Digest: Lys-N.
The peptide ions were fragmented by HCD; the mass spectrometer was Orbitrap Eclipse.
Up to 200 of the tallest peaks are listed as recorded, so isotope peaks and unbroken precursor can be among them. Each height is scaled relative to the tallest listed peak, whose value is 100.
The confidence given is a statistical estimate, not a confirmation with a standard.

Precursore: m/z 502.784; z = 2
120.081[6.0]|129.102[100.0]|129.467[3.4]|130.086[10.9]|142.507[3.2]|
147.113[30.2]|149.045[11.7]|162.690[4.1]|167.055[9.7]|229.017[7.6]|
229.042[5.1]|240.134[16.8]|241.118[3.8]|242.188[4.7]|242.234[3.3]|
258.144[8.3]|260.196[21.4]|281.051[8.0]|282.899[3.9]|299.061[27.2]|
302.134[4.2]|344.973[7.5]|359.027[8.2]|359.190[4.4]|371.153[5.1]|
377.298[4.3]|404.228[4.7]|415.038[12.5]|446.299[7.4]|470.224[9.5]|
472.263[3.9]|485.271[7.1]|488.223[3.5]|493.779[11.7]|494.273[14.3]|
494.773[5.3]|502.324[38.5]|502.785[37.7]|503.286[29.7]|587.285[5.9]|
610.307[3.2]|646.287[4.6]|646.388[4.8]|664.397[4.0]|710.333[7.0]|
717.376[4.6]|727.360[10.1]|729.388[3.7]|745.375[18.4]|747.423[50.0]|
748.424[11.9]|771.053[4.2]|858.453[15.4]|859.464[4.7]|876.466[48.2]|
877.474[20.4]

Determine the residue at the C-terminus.
Lysine, symbol K.

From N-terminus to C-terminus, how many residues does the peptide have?
Length: 9 residues.

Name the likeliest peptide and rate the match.
KETAESVLK (98%)

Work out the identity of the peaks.
* 147.113 = y1
* 260.196 = y2
* 446.299 = y4
* 747.423 = y7
* 876.466 = y8
* 258.144 = b2
* 359.190 = b3
* 745.375 = b7
* 858.453 = b8
* 129.102 = y1-H2O
* 130.086 = y1-NH3
* 242.188 = y2-H2O
* 240.134 = b2-H2O
* 241.118 = b2-NH3
* 727.360 = b7-H2O
* 717.376 = a7
* 493.779 = prec-H2O(2+)
* 494.273 = prec-NH3(2+)
* 502.785 = prec(2+)
* 302.134 = int ETA
* 494.773 = prec-NH3(2+) M+1
* 503.286 = prec(2+) M+1
* 748.424 = y7 M+1
* 877.474 = y8 M+1

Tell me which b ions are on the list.
b2, b3, b7 and b8.

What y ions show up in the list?
y1, y2, y4, y7 and y8.

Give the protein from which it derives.
Heat shock 70 kDa protein 4 (HSPA4, P34932), residues 126 to 134.

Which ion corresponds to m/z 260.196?
The signal at m/z 260.196 is annotated y2: the last 2 residues (LK), charge 1+.